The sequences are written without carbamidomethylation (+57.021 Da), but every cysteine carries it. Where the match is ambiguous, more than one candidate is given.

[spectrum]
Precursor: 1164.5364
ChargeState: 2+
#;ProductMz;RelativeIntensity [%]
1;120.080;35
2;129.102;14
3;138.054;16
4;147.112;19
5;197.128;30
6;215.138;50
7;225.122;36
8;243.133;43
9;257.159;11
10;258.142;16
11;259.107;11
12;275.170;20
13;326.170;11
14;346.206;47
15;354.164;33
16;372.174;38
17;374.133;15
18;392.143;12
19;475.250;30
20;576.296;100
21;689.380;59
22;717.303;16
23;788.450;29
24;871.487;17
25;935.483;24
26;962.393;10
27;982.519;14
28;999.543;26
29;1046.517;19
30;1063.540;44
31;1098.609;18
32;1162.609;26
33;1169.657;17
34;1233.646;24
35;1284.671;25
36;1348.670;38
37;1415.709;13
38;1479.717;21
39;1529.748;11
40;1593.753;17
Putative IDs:
- ELEFDTNMDAVQM[Oxidation]VITEAQK 0.99
Precursor mass error: -3.4 ppm
Backbone bonds with an ion: 16 of 19
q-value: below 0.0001
Annotation: 120.080 = imm F, 129.102 = y1-18, 147.112 = y1, 215.138 = a2, 225.122 = b2-18, 243.133 = b2, 257.159 = y2-18, 258.142 = y2-17, 275.170 = y2, 346.206 = y3, 354.164 = b3-18, 372.174 = b3, 374.133 = int. EFD-18, 392.143 = int. EFD, 475.250 = y4, 576.296 = y5, 689.380 = y6, 717.303 = b6-18, 788.450 = y7, 871.487 = y8-64, 935.483 = y8, 962.393 = b8-18, 999.543 = y9-64, 1046.517 = y9-17, 1063.540 = y9, 1098.609 = y10-64, 1162.609 = y10, 1233.646 = y11, 1284.671 = y12-64, 1348.670 = y12, 1415.709 = y13-64, 1479.717 = y13, 1529.748 = y14-64, 1593.753 = y14

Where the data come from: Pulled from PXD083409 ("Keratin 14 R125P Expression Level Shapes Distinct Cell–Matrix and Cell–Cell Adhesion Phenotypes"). The sample material stems from Homo sapiens. Sample conditions: material: integrin adhesion complexes from keratinocytes; time: 72 h culture; extract: DTBP-crosslinked integrin adhesion complex isolation, in-gel trypsin digestion. Peptides were produced with trypsin as the protease. Which instrument? Q Exactive HF.